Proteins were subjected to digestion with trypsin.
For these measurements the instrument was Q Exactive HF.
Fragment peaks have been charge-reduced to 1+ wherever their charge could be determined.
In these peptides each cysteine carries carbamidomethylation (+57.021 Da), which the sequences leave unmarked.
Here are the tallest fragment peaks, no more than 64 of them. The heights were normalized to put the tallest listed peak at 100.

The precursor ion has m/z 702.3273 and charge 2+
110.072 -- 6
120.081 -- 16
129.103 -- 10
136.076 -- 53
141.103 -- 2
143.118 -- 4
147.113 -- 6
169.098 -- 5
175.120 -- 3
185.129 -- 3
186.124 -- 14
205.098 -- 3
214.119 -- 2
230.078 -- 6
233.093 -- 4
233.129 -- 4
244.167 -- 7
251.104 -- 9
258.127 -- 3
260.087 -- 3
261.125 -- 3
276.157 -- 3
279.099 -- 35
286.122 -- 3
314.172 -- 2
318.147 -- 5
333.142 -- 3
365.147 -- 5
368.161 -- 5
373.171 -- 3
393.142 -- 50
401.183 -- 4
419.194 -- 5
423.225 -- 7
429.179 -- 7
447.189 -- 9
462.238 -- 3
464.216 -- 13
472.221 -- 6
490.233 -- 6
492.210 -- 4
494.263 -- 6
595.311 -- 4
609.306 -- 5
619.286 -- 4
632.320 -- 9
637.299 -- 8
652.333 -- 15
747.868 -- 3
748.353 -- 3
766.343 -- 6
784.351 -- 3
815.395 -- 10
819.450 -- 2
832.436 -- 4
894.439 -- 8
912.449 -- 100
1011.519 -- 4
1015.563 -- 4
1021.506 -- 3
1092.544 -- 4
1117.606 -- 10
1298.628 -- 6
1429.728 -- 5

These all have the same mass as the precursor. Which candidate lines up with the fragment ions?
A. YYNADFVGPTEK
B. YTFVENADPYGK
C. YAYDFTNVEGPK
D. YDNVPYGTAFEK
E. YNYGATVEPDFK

D; YDNVPYGTAFEK. Series b and y, matched ions: 2 for A, 1 for B, 2 for C, 12 for D and 1 for E.

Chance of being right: 99%
Ion assignments:
  147.113 y1
  276.157 y2
  423.225 y3
  494.263 y4
  595.311 y5
  652.333 y6
  815.395 y7
  912.449 y8
  1011.519 y9
  279.099 b2
  393.142 b3
  492.210 b4
  129.103 y1-H2O
  894.439 y8-H2O
  251.104 a2
  365.147 a3
  464.216 a4
  186.124 internal NV-CO
  214.119 internal NV
  230.078 internal DN
  233.129 internal PY-CO
  261.125 internal PY
  318.147 internal PYG
  419.194 internal PYGT
  490.233 internal PYGTA
  637.299 internal PYGTAF
  120.081 Imm-F
  136.076 Imm-Y